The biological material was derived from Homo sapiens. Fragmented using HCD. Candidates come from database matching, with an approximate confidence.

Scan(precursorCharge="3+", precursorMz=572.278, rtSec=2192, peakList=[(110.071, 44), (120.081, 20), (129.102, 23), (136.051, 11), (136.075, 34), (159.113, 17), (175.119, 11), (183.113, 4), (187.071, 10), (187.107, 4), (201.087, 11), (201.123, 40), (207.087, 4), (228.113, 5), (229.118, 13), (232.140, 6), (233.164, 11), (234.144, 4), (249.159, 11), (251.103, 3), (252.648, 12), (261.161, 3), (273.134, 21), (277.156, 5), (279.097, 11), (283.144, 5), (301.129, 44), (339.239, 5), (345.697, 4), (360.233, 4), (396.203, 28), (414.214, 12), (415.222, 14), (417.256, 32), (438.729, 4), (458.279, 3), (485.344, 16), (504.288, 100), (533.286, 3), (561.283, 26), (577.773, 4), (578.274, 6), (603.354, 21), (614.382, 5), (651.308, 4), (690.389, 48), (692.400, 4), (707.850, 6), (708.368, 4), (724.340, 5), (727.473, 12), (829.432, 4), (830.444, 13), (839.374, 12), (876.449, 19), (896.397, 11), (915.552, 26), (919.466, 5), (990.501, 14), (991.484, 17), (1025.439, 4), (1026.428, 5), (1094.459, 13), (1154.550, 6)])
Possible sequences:
1. HYLFYDGESVSGKVN (0.90)
Chemical formula: C78H111N19O25
Monoisotopic mass: 1713.7999 Da
Explained intensity: 70%
Protein match: Vacuolar protein sorting-associated protein 26A (VPS26A, O75436)
Residues: 39-53
Measured neutral mass: 1713.812 Da
Order not fixed by the main ion series: H1-Y2, K13-N15
What each peak is: 360.233 (y3 +KVN), 417.256 (y4 +G), 504.288 (y5 +S), 252.648 (y5^2+), 603.354 (y6 +V), 690.389 (y7 +S), 345.697 (y7^2+), 876.449 (y9 +GE), 438.729 (y9^2+), 991.484 (y10 +D), 1154.550 (y11 +Y), 577.773 (y11^2+), 651.308 (y12^2+ +F), 707.850 (y13^2+ +L), 301.129 (b2 +HY), 414.214 (b3 +L), 561.283 (b4 +F), 724.340 (b5 +Y), 839.374 (b6 +D), 896.397 (b7 +G), 1025.439 (b8 +E), 396.203 (b3-H2O), 1094.459 (b9-H2O), 273.134 (a2), 533.286 (a4), 159.113 (SV-CO internal), 187.071 (GE internal), 187.107 (SV internal), 233.164 (LF-CO internal), 249.159 (YL-CO internal), 251.103 (YD-CO internal), 261.161 (LF internal), 277.156 (YL internal), 279.097 (YD internal), 110.071 (imm(H)), 120.081 (imm(F)), 136.075 (imm(Y))